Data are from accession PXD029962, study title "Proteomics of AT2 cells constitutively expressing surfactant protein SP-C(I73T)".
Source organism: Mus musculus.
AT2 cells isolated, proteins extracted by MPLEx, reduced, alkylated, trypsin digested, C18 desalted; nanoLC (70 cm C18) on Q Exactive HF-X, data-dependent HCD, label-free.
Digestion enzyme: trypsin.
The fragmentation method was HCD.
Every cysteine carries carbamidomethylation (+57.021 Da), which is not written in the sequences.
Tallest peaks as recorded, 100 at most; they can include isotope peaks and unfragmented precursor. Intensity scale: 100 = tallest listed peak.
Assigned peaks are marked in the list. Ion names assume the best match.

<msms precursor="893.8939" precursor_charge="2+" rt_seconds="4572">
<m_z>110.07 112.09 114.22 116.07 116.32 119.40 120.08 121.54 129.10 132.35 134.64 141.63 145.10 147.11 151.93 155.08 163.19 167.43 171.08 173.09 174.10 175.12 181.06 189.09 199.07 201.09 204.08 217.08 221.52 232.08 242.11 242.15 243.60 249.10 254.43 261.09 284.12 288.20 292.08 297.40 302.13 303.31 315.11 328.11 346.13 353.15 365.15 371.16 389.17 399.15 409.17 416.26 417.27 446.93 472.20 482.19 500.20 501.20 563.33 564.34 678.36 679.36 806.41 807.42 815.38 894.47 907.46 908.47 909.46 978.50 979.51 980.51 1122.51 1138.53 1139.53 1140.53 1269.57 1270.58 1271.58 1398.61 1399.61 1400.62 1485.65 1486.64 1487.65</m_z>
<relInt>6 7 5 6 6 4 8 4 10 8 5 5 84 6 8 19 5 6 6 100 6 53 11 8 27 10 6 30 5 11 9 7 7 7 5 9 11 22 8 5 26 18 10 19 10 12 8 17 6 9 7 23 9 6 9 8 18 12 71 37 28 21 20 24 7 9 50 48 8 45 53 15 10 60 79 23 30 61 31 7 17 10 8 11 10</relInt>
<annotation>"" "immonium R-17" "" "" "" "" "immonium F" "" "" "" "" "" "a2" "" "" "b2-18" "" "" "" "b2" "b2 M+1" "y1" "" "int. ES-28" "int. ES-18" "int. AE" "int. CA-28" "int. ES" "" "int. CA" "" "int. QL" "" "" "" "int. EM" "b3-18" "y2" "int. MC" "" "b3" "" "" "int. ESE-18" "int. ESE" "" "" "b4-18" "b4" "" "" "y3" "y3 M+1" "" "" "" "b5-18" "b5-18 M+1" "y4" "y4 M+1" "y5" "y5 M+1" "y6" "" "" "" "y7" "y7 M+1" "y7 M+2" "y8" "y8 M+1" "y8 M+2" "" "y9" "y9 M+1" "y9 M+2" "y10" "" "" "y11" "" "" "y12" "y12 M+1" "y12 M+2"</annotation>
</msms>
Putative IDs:
1. TAESEMCATQDFQLR (secure)
Formula: C72H115N21O28S2
Monoisotopic mass: 1785.7662 Da
Intensity explained: 75%
Backbone bonds with an ion: 13 of 14
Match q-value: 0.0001
Protein: Mitochondria-eating protein (Spata18, Q0P557)
Protein positions: 94-108
Species: Mus musculus
Order taken from the database: T1-A2